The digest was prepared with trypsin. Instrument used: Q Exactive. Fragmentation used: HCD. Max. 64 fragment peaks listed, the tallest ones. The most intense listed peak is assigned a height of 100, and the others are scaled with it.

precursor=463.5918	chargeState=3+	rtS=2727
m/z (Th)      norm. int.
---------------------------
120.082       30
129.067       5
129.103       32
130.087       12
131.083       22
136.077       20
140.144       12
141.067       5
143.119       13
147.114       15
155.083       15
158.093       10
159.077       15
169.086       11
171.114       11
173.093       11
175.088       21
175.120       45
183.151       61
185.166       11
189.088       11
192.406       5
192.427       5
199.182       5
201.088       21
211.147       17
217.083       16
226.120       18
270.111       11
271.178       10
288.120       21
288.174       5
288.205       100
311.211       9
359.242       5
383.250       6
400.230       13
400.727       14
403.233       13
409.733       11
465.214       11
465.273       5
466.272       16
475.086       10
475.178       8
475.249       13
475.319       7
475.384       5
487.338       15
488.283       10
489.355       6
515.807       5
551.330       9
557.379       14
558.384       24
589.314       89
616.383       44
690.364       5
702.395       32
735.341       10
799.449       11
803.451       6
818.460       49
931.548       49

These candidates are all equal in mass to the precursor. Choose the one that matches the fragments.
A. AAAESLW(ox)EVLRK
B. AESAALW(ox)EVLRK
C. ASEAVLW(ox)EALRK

Pick C, ASEAVLW(ox)EALRK.

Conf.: probable
Identified fragments:
| m/z | ion |
|---|---|
| 147.114 | y1 |
| 487.338 | y4 |
| 616.383 | y5 |
| 818.460 | y6 |
| 409.733 | y6++ |
| 931.548 | y7 |
| 466.272 | y7++ |
| 515.807 | y8++ |
| 551.330 | y9++ |
| 159.077 | b2 |
| 288.120 | b3 |
| 129.103 | y1-H2O |
| 130.087 | y1-NH3 |
| 400.727 | y6-H2O++ |
| 141.067 | b2-H2O |
| 270.111 | b3-H2O |
| 131.083 | a2 |